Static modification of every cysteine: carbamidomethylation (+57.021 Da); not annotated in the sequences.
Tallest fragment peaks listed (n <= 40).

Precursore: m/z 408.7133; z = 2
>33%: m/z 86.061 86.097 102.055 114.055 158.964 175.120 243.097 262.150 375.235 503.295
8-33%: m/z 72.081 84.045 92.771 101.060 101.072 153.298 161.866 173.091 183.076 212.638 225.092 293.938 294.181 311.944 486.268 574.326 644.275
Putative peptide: [+42.0106]-AEAQISR [secure]
Formula: C33H57N11O13
Theoretical neutral mass: 815.4137 Da
Intensity explained: 68%
Bonds covered: 6 of 6
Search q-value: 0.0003
Neutral mass: 815.412 Da
Marked peaks: imm. E-H2O at 84.05 | a1 at 86.06 | imm. L/I at 86.10 | imm. Q at 101.07 | imm. E at 102.06 | b1 at 114.06 | y1 at 175.12 | b2 at 243.10 | y2 at 262.15 | y3 at 375.24 | y4-NH3 at 486.27 | y4 at 503.30 | y5 at 574.33

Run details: Sample: Verticillium dahliae JR2. Cleavage enzyme: trypsin. The measurements were made on Q Exactive HF. Peaks come from MaxQuant's processed lists, in which most multiply charged fragments are given as 1+.